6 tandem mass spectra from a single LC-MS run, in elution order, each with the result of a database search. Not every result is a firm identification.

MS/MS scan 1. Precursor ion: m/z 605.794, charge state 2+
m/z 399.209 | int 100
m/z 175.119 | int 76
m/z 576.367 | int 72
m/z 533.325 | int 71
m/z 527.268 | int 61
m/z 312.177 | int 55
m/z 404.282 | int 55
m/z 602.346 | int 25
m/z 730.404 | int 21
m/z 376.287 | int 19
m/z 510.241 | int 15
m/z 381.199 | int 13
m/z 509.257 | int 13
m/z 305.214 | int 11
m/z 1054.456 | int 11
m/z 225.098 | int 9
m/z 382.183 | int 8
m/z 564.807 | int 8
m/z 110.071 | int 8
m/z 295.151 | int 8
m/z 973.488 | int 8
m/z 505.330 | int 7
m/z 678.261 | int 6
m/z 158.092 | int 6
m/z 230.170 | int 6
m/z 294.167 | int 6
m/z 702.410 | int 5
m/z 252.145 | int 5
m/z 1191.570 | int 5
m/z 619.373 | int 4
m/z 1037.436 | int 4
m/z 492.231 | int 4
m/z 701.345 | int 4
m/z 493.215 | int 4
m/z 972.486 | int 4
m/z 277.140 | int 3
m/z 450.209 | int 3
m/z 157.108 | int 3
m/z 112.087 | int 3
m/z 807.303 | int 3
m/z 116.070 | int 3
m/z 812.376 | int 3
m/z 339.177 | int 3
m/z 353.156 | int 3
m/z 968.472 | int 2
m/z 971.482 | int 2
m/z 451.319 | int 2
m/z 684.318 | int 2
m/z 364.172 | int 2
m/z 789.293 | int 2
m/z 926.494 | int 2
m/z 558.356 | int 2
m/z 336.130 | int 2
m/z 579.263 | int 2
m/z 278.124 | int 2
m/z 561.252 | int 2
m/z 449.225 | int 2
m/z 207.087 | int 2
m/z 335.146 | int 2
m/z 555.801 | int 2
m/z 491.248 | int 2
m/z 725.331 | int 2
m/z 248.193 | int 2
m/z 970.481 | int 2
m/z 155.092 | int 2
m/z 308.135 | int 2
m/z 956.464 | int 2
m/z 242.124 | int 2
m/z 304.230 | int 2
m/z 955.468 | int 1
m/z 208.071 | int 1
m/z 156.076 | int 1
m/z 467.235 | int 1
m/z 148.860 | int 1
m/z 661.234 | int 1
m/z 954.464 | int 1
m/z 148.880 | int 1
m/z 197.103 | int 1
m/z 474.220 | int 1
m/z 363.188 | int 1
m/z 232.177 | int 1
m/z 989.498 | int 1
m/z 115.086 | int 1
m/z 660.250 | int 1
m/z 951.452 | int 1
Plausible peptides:
1) [TMTpro]-VEC[Trioxidation]QSHR: 0.90
Order taken from the database: none
Marked peaks: {"110.071": "imm. H", "112.087": "imm. R-NH3", "157.108": "y1-H2O+", "158.092": "y1-NH3+", "175.119": "y1+", "197.103": "SH-CO internal", "207.087": "SH-H2O internal", "225.098": "SH internal", "294.167": "y2-H2O+", "295.151": "y2-NH3+", "305.214": "whole tag", "312.177": "y2+", "335.146": "QSH-H2O internal", "353.156": "QSH internal", "376.287": "a1+", "381.199": "y3-H2O+", "382.183": "y3-NH3+", "399.209": "y3+", "404.282": "b1+", "505.330": "a2+", "509.257": "y4-H2O+", "510.241": "y4-NH3+", "527.268": "y4+", "533.325": "b2+", "660.250": "y5-H2O+", "661.234": "y5-NH3+", "678.261": "y5+", "684.318": "b3+", "789.293": "y6-H2O+", "807.303": "y6+", "812.376": "b4+"}

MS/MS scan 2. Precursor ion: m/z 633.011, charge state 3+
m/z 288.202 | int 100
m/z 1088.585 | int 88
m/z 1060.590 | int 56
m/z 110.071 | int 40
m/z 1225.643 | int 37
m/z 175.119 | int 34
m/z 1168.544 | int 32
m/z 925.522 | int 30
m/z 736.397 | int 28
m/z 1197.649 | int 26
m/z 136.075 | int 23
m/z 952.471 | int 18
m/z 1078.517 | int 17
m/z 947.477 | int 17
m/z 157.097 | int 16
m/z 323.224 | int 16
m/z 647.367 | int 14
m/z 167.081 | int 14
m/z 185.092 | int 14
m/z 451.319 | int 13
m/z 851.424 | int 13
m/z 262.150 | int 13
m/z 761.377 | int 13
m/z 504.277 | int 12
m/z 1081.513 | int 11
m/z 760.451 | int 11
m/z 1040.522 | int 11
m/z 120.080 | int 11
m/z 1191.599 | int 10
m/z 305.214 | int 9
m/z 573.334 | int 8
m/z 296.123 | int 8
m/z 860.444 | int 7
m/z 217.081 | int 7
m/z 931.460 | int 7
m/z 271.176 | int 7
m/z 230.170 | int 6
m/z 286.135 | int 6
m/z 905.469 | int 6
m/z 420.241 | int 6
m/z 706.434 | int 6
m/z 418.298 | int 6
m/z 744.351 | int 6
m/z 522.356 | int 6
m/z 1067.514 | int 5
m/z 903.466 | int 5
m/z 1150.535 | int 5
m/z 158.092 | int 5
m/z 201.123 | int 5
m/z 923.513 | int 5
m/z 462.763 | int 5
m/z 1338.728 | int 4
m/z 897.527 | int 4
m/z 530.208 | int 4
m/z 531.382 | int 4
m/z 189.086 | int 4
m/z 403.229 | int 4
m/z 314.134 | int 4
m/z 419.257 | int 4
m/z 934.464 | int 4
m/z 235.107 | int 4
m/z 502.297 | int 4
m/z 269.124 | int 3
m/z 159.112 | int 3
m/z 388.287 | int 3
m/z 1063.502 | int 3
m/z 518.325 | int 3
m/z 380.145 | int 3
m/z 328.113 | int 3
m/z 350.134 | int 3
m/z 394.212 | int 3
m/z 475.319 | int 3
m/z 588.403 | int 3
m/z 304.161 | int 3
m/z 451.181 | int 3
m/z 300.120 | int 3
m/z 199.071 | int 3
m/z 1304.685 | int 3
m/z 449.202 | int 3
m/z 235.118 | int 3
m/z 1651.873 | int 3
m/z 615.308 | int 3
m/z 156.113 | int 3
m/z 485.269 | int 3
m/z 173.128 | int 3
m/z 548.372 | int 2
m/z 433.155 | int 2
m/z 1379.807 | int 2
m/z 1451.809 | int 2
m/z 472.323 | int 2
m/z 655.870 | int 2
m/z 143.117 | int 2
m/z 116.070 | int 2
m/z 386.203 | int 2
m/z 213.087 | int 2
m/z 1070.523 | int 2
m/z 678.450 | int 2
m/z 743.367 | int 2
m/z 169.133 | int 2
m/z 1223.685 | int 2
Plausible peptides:
1) [TMTpro]-NVELYFSGC[Carbamidomethyl]AK[TMTpro] selected as M+1: 0.70
Marked peaks: {"120.080": "imm. F", "136.075": "imm. Y", "305.214": "whole tag", "419.257": "b1+", "451.319": "y1+", "518.325": "b2+", "522.356": "y2+", "647.367": "b3+", "760.451": "b4+", "923.513": "b5+"}

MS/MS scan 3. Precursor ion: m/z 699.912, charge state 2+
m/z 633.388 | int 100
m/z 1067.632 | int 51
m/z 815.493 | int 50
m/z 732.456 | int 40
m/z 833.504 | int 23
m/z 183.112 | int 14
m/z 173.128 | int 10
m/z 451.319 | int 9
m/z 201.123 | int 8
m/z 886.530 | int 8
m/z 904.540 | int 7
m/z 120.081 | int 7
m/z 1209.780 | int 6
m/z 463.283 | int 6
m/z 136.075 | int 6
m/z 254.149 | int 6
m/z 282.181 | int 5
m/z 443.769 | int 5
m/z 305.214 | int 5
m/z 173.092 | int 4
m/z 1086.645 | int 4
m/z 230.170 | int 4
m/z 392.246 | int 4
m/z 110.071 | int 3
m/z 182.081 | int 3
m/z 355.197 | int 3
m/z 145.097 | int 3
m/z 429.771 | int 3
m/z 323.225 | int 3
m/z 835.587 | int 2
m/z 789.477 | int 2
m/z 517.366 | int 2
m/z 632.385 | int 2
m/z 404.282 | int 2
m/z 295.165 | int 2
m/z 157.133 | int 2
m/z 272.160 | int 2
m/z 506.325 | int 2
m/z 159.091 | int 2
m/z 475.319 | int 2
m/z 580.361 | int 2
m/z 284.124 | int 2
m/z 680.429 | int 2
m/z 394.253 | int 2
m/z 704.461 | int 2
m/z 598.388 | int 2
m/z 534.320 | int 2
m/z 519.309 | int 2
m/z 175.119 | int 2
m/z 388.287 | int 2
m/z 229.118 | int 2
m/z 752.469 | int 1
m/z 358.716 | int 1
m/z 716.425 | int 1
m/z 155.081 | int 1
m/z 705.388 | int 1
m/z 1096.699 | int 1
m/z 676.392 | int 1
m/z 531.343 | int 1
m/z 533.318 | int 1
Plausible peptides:
1) [TMTpro]-SAAVVTAISLY: 0.99
Order taken from the database: I8-S9
Marked peaks: {"136.075": "imm. Y", "145.097": "TA-CO internal", "155.081": "TA-H2O internal", "173.092": "TA internal", "173.128": "VT-CO internal", "182.081": "y1+", "183.112": "VT-H2O internal", "201.123": "VT internal", "254.149": "VTA-H2O internal", "272.160": "VTA internal", "295.165": "y2+", "305.214": "whole tag", "392.246": "b1+", "463.283": "b2+", "506.325": "a3+", "534.320": "b3+", "633.388": "b4+", "704.461": "a5+", "732.456": "b5+", "815.493": "b6-H2O+", "833.504": "b6+", "886.530": "b7-H2O+", "904.540": "b7+", "1086.645": "b9-H2O+"}

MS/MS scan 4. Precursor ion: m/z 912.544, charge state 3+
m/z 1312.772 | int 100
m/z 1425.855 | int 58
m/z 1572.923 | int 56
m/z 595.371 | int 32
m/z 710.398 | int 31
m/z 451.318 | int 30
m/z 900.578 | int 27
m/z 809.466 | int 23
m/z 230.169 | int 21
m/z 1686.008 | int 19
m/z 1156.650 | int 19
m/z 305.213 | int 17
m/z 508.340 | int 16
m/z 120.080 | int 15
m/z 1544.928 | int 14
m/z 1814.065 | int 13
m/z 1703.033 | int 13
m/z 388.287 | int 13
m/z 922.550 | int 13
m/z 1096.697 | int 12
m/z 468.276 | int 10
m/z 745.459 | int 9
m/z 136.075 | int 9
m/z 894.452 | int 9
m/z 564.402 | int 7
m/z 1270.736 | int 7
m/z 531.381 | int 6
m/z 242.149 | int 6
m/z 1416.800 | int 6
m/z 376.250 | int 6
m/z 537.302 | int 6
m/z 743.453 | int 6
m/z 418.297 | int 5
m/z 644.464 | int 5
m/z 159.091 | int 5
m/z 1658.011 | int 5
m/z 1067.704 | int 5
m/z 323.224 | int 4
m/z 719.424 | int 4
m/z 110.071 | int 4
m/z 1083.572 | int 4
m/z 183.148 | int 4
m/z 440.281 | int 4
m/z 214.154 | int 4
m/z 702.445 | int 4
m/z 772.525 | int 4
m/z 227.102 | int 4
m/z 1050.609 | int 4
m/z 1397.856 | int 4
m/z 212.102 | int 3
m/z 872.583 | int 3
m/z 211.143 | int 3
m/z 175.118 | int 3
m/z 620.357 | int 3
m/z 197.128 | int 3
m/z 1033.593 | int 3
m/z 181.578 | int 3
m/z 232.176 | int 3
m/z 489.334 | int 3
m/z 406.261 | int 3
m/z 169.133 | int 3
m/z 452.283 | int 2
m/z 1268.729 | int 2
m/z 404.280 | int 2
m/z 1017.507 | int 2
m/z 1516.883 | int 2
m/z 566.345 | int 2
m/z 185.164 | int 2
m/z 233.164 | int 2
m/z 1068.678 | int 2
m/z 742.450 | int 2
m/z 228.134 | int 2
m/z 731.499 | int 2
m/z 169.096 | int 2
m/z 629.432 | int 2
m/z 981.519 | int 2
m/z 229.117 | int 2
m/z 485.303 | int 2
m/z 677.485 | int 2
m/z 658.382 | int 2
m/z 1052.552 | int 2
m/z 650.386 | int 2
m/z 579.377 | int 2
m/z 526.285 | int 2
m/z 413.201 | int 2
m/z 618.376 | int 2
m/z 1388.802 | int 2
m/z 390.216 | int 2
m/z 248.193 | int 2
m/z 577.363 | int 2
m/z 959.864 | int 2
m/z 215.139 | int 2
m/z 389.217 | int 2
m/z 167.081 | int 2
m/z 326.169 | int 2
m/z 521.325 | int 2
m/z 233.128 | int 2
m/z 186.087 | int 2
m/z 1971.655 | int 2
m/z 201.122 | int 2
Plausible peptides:
1) [TMTpro]-YK[TMTpro]PVTDLFLQLVDSGK[TMTpro]: 0.99
Order taken from the database: P3-V4, T5-D6
Marked peaks: {"120.080": "imm. F", "136.075": "imm. Y", "169.133": "PV-CO internal", "197.128": "PV internal", "201.122": "VT internal", "214.154": "LQ-CO internal", "229.117": "DL internal", "242.149": "LQ internal", "305.213": "whole tag", "389.217": "FLQ internal", "413.201": "PVTD internal", "440.281": "a1+", "451.318": "y1+", "468.276": "b1+", "508.340": "y2+", "526.285": "PVTDL internal", "577.363": "y3-H2O+", "595.371": "y3+", "629.432": "K[TMTpro]PV internal", "710.398": "y4+", "809.466": "y5+", "872.583": "a2+", "900.578": "b2+", "922.550": "y6+", "1050.609": "y7+", "1096.697": "b4+", "1312.772": "b6+", "1397.856": "a7+", "1425.855": "b7+", "1544.928": "a8+", "1572.923": "b8+", "1658.011": "a9+", "1686.008": "b9+", "1814.065": "b10+"}

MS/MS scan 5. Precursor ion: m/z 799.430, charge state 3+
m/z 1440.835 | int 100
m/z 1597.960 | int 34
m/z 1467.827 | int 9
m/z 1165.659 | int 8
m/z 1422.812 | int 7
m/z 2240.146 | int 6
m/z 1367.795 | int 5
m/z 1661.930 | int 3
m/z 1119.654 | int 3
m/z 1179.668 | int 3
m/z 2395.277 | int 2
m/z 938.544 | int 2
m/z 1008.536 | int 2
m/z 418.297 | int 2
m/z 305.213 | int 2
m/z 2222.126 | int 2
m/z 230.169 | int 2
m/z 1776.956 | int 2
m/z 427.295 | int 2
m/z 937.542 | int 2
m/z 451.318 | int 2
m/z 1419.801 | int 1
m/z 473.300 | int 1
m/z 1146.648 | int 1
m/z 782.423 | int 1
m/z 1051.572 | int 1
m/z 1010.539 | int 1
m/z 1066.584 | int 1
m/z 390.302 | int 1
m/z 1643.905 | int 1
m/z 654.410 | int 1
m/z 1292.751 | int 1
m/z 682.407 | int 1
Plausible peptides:
1) [TMTpro]-ISLSPFSASDSAYEWK[TMTpro]: 0.50
2) [TMTpro]-AEDDQPLPGVLLSLSGGVFR, carrying a sodium ion in place of a proton (+21.982 Da) at an undetermined site: 0.10
3) [TMTpro]-APQRFC[Carbamidomethyl]GSFSRISM[Oxidation]K[TMTpro]: 0.05
The fragments do not clearly separate these candidates.
Marked peaks for the leading candidate: {"305.213": "whole tag", "390.302": "a1+", "418.297": "b1+", "451.318": "y1+"}

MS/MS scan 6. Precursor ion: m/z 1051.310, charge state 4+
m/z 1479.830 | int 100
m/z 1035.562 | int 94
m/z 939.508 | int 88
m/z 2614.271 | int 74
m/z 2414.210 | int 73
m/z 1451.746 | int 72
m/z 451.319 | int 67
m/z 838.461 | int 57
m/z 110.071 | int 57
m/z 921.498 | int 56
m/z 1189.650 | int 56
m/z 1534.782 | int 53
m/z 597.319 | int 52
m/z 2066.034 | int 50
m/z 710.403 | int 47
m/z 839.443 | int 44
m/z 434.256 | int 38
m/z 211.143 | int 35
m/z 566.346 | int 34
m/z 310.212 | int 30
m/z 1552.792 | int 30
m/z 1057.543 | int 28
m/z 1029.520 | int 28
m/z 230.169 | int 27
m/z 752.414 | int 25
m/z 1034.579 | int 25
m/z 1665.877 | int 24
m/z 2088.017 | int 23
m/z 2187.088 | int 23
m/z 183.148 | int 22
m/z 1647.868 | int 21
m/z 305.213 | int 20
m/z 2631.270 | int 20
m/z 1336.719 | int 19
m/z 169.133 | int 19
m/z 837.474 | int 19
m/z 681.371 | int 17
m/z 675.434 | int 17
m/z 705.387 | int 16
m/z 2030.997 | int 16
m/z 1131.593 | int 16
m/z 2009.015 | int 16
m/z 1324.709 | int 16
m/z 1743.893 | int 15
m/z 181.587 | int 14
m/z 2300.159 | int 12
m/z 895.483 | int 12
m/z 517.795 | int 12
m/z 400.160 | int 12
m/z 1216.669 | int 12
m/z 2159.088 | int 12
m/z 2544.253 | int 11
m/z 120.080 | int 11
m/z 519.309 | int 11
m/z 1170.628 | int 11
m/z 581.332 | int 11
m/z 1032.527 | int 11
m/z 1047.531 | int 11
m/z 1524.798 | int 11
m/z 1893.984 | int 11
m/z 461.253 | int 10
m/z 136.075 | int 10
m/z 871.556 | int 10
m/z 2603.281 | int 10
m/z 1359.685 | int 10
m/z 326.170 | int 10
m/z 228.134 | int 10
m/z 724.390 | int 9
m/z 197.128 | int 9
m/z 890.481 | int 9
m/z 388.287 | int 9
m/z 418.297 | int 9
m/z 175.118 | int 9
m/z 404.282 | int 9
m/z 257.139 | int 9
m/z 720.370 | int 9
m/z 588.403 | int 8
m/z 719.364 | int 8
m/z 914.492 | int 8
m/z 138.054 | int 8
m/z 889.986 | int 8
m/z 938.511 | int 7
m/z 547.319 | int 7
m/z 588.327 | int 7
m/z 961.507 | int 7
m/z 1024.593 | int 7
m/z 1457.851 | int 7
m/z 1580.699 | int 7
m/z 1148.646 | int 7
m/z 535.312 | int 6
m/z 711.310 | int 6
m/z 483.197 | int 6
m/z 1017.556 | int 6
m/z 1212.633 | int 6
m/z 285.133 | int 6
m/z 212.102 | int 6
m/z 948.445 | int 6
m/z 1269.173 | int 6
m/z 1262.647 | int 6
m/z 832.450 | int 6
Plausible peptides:
1) [TMTpro]-EYLQTLHFDTLLDDGVINMSIPIVLPVSADDK[TMTpro] and a sodium ion in place of a proton (+21.982 Da), position not fixed by the fragments: 0.90
Marked peaks: {"110.071": "imm. H", "120.080": "imm. F", "136.075": "imm. Y", "169.133": "PV-CO internal", "183.148": "IP-CO internal", "197.128": "PV internal", "211.143": "IP internal", "228.134": "IN internal", "257.139": "HF-CO internal", "285.133": "HF internal", "305.213": "whole tag", "310.212": "PIV internal", "400.160": "HFD internal", "434.256": "b1+", "451.319": "y1+", "566.346": "y2+", "597.319": "b2+", "681.371": "y3+", "710.403": "b3+", "752.414": "y4+", "838.461": "b4+", "839.443": "y5+", "889.986": "b12++", "890.481": "b12++ iso1", "921.498": "b5-H2O+", "938.511": "y6+", "939.508": "b5+", "1017.556": "y7-H2O+", "1034.579": "b6-H2O+", "1035.562": "y7+", "1148.646": "y8+", "1189.650": "b7+", "1212.633": "y20++", "1269.173": "y21++", "1336.719": "b8+", "1451.746": "b9+", "1457.851": "y11+", "1524.798": "a10+", "1534.782": "b10-H2O+", "1552.792": "b10+", "1647.868": "b11-H2O+", "1665.877": "b11+", "1893.984": "b13+", "2030.997": "b14+", "2088.017": "b15+", "2159.088": "a16+", "2187.088": "b16+", "2300.159": "b17+", "2414.210": "b18+", "2614.271": "b20-H2O+"}

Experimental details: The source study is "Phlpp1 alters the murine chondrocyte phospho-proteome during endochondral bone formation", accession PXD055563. The sample is from Mus musculus. Cell lysis in SDS/TEAB, S-trap trypsin digestion, TMTpro labelling, basic pH fractionation into 12 concatenated fractions; part analysed as total proteome, rest Fe-NTA phosphopeptide enriched; nanoLC C18 120 min gradient, Orbitrap Eclipse DDA. The sample was digested using trypsin.